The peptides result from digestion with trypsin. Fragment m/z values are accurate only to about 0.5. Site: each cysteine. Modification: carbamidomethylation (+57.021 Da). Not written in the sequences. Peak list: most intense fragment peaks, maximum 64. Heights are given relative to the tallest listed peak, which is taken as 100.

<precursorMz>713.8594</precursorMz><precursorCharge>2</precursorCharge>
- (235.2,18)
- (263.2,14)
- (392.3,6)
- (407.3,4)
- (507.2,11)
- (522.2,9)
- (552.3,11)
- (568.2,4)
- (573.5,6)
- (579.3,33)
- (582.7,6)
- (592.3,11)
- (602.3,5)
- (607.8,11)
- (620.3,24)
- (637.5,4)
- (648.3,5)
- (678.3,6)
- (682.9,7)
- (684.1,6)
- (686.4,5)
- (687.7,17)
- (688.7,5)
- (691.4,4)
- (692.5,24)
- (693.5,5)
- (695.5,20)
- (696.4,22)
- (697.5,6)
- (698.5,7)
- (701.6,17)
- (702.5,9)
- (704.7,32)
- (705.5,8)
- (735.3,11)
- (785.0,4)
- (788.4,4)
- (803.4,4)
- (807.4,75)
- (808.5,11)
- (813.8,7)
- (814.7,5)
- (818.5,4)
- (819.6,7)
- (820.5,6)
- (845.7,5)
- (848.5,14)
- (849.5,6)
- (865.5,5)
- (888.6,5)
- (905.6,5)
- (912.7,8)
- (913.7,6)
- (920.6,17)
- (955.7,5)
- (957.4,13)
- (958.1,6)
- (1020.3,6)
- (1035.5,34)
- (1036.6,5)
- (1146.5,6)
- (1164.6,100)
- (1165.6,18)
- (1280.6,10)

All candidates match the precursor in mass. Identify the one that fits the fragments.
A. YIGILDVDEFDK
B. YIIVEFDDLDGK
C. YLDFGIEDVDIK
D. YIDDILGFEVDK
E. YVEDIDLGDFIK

It's E: YVEDIDLGDFIK.

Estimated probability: 99%
Fragment matches: 235.2 -> a2, 263.2 -> b2, 392.3 -> b3, 407.3 -> y3, 507.2 -> b4, 522.2 -> y4, 579.3 -> y5, 592.3 -> a5, 602.3 -> b5-H2O, 620.3 -> b5, 692.5 -> y6, 693.5 -> y6 iso1, 704.7 -> precursor-H2O 2+, 735.3 -> b6, 807.4 -> y7, 808.5 -> y7 iso1, 848.5 -> b7, 849.5 -> b7 iso1, 920.6 -> y8, 1020.3 -> b9, 1035.5 -> y9, 1036.6 -> y9 iso1, 1146.5 -> y10-H2O, 1164.6 -> y10, 1165.6 -> y10 iso1, 1280.6 -> b11